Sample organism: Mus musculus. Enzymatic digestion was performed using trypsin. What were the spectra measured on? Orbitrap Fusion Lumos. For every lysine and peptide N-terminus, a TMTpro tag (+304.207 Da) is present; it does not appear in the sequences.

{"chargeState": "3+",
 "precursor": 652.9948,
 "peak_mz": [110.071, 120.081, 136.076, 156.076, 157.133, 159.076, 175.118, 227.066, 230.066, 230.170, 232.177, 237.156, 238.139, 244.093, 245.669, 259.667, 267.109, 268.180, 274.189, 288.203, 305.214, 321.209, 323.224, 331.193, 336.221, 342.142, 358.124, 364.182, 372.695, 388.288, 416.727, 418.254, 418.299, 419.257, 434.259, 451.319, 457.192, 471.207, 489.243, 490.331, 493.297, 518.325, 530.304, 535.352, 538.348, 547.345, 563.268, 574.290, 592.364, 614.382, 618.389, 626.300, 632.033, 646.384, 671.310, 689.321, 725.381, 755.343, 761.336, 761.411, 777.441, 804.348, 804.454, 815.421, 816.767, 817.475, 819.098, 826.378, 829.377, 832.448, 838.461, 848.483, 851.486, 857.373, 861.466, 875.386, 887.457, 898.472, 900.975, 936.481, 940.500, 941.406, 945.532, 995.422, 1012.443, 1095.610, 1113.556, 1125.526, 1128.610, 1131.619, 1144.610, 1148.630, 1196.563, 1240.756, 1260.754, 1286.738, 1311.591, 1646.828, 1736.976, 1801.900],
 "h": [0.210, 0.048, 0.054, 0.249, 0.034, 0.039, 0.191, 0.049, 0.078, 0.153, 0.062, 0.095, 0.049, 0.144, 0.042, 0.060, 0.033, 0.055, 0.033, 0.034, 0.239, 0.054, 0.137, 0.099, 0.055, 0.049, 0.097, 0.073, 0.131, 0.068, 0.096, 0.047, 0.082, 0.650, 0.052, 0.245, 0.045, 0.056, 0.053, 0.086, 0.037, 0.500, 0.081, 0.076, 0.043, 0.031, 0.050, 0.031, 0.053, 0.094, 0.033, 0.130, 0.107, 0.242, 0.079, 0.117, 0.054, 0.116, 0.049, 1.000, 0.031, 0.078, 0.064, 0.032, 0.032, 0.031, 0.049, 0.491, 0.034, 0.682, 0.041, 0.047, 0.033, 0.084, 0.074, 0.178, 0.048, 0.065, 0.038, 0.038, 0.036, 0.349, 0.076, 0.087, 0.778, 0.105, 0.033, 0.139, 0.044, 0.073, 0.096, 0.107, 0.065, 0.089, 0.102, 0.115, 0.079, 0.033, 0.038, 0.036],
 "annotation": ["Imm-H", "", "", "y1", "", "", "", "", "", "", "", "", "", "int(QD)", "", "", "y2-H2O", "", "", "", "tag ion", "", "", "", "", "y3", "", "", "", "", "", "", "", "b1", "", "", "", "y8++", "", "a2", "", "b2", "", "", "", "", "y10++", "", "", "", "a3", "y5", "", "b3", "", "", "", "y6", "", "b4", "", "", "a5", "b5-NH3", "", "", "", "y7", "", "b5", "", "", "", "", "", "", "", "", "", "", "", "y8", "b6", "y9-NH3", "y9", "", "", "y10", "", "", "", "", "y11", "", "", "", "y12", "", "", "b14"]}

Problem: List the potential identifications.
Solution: NVQDAIADAEQRGEH
ID confidence: almost certain

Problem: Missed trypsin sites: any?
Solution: 1, C-terminal to R12.

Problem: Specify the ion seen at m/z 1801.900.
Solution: The annotation at m/z 1801.900 is b14, which stands for the first 14 residues (NVQDAIADAEQRGE), charge 1+.

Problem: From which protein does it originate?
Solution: Keratin, type II cytoskeletal 2 epidermal (KRT2, P35908, Homo sapiens), residues 419 to 433.

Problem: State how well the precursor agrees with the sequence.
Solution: theoretical_mz=652.9947; error=+0.2 ppm.